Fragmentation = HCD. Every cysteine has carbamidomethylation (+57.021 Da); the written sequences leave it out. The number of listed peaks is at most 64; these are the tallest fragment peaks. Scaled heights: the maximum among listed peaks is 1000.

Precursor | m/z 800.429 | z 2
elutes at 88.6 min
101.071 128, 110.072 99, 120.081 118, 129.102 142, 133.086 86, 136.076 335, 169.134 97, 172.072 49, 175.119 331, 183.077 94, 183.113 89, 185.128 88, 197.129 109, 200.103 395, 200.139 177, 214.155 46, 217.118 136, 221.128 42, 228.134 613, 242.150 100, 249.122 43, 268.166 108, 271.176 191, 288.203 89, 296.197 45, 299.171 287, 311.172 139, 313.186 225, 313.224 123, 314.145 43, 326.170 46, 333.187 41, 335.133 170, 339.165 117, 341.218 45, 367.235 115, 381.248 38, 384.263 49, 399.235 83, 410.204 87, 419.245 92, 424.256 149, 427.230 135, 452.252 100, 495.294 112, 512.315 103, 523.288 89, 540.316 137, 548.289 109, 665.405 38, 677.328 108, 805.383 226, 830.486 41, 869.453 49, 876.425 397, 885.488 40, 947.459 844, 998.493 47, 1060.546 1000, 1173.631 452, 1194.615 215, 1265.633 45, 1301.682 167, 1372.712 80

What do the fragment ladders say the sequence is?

The 2+ precursor at m/z 800.429 corresponds to a neutral mass of 1598.843 Da.

y ladder, read from the C-terminal end, beginning with water plus a proton (19.018):
y1 175.119: +156.101 = R
y2 288.203: +113.084 = L/I
y3 419.245: +131.042 = M
y4 548.289: +129.044 = E
y5 677.328: +129.039 = E
y6 805.383: +128.055 = Q
y7 876.425: +71.042 = A
y8 947.459: +71.034 = A
y9 1060.546: +113.087 = L/I
y10 1173.631: +113.085 = L/I
y11 1301.682: +128.051 = Q
y12 1372.712: +71.030 = A
Last y -> MH+ (whole peptide): 227.14 = a gap (could be A + R, or L/I + N, or Q + V, in either order)

Reading the b ions from the N-terminus, with a proton (1.007) as the start:
b 228.134: +227.127 = a gap (could be A + R, or L/I + N, or Q + V, in either order)
b 299.171: +71.037 = A
b 427.230: +128.059 = Q
b 540.316: +113.086 = L/I

That gives <gap 227.127>AQLLAAQEEMLR; these steps do not settle the rest. Leu and Ile weigh the same, so both are written L.

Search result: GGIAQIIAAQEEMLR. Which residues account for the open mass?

GGI weighs 227.127, for the gap of 227.127.
Its calculated mass is 1598.845 Da, and the precursor gives 1598.843.

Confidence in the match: 99%
Fragment assignments: 101.071 [imm Q], 175.119 [y1], 185.128 [internal-IA], 200.103 [internal-AQ], 200.139 [a3], 214.155 [internal-QI-CO], 228.134 [b3], 242.150 [internal-QI], 271.176 [y2-NH3], 288.203 [y2], 299.171 [b4], 313.186 [internal-IAQ], 399.235 [a5], 410.204 [b5-NH3], 419.245 [y3], 427.230 [b5], 512.315 [a6], 523.288 [b6-NH3], 540.316 [b6], 548.289 [y4], 677.328 [y5], 805.383 [y6], 876.425 [y7], 947.459 [y8], 1060.546 [y9], 1173.631 [y10], 1301.682 [y11], 1372.712 [y12]